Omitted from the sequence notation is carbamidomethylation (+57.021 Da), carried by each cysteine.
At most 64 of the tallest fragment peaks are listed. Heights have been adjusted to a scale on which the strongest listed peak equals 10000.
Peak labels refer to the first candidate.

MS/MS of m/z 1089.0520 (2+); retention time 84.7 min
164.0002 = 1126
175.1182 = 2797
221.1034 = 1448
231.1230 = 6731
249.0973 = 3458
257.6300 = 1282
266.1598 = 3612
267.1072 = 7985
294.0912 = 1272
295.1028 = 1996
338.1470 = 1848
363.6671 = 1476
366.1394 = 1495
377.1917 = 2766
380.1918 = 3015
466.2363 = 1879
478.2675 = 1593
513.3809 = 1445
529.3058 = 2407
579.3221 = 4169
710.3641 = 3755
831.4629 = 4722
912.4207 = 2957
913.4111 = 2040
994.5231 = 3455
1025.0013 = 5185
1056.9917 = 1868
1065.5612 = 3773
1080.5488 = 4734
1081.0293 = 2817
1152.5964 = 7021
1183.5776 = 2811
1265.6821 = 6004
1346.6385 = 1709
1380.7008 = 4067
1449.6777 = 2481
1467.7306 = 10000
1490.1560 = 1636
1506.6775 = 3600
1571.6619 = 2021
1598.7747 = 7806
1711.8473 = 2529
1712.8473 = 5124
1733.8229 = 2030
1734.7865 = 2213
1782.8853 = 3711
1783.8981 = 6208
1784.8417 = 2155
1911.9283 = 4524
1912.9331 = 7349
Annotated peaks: 175.1182 [y1 +R] | 831.4629 [y8] | 994.5231 [y9 +Y] | 1065.5612 [y10 +A] | 1152.5964 [y11 +S] | 1265.6821 [y12 +L] | 1380.7008 [y13 +D] | 1467.7306 [y14 +S] | 1598.7747 [y15 +M] | 1711.8473 [y16 +L] | 1782.8853 [y17 +A] | 1911.9283 [y18 +E] | 1025.0013 [y19(2+) +H] | 266.1598 [b2 +KH] | 466.2363 [b4 +EA] | 579.3221 [b5 +L] | 710.3641 [b6 +M] | 912.4207 [b8 +SD] | 1183.5776 [b11 +LSA] | 1346.6385 [b12 +Y] | 377.1917 [b3-H2O] | 1080.5488 [parent-NH3(2+)] | 249.0973 [int. HE-H2O] | 267.1072 [int. HE] | 1712.8473 [y16 isotope] | 1783.8981 [y17 isotope] | 1912.9331 [y18 isotope]
Top candidate: KHEALMSDLSAYGSSIQALR
Estimated confidence: 99%
PTMs: none | Chemical formula: C93H153N27O31S | Theoretical neutral mass: 2176.0947 Da | Error: -2.4 ppm | Share of listed intensity explained: 71% | Bonds covered: 13 of 19 | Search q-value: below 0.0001

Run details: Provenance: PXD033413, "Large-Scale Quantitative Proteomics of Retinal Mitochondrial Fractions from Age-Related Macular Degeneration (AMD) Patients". Sampled organism(s): Homo sapiens. The sample: material: retinal pigment epithelium, organelle-enriched fraction; clinical group: early AMD (Minnesota Grading System stage 2). Peptides were produced with trypsin as the protease. Note that the instrument was Orbitrap Fusion Lumos.